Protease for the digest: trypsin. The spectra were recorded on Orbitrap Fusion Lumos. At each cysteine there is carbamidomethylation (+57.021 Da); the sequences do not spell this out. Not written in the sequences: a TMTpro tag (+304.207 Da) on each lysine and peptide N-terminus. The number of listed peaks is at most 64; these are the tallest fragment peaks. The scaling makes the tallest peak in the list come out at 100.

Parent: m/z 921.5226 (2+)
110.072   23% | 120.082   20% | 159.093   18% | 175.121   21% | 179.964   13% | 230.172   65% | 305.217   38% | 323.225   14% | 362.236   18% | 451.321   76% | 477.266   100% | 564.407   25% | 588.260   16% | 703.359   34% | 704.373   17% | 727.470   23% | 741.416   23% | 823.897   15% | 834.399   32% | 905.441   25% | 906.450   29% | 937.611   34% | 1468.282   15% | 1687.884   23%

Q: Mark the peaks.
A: {"451.321": "y1 +K", "564.407": "y2 +L", "727.470": "y3 +Y", "937.611": "y5 +PL", "362.236": "b1 +G", "477.266": "b2 +D", "703.359": "b4 +PE", "834.399": "b5 +M", "905.441": "b6 +A", "305.217": "tag ion"}

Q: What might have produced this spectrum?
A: GDPEMAPLYLK
Chance of being right: 0.99